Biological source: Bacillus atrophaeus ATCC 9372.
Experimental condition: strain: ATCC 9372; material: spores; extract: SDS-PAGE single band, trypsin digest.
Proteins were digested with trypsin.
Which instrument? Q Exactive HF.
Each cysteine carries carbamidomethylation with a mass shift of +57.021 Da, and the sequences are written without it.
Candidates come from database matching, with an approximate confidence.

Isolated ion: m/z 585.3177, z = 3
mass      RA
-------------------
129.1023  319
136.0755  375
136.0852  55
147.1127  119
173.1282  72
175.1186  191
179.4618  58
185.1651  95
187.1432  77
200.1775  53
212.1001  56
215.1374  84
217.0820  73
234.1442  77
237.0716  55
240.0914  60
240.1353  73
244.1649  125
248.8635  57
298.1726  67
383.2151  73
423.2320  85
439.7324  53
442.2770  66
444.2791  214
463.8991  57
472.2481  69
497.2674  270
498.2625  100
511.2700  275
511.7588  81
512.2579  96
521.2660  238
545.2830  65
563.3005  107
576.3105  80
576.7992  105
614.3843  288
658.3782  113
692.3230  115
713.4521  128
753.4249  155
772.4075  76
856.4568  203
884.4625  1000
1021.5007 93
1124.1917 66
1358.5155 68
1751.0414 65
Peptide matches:
- KIDGDYYSVVGLPISK [90%]
Mods: none | Theoretical neutral mass: 1752.9298 Da | Matched intensity: 26% | From protein: dTTP/UTP pyrophosphatase (BATR1942_11790, A0ABM5LZD6) | Protein's organism: Bacillus atrophaeus | Order taken from the database: K1-Y6, Y7-V9, G11-L12, P13-I14
Annotated peaks:
129.10 → y1-H2O
136.08 → immonium Y
147.11 → y1
234.14 → y2
298.17 → int. PIS
444.28 → y4
614.38 → y6
692.32 → b6
713.45 → y7